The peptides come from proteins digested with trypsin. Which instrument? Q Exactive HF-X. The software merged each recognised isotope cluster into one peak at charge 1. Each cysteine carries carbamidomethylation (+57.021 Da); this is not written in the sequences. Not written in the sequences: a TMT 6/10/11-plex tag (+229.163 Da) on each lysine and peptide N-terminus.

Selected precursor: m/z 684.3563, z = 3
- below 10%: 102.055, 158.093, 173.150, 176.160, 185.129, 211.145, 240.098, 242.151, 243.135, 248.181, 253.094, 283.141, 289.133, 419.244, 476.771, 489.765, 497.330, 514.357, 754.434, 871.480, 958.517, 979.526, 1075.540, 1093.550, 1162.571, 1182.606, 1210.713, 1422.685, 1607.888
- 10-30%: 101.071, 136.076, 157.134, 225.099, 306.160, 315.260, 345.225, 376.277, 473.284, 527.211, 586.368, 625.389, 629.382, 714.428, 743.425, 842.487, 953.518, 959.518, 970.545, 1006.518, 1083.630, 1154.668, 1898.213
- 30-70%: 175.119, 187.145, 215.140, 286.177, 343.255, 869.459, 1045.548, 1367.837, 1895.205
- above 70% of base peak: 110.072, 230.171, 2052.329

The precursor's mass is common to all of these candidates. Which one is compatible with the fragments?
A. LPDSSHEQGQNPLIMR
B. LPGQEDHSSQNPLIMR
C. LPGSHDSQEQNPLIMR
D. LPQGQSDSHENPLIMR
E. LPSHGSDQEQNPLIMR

LPGQEDHSSQNPLIMR, listed as B. Matches (b and y ions) = 8 for A, 17 for B, 9 for C, 8 for D and 8 for E.

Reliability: 99%
Identified fragments: 101.071 immonium Q, 102.055 immonium E, 110.072 immonium H, 158.093 y1-NH3, 175.119 y1, 230.171 whole tag, 283.141 internal PGQ, 289.133 y2-NH3, 306.160 y2, 315.260 a1, 343.255 b1, 419.244 y3, 497.330 b3, 527.211 internal PGQED, 625.389 b4, 629.382 y5, 743.425 y6, 754.434 b5, 869.459 b6, 871.480 y7, 958.517 y8, 1006.518 b7, 1045.548 y9, 1075.540 b8-H2O, 1093.550 b8, 1162.571 b9-H2O, 1182.606 y10, 1422.685 b11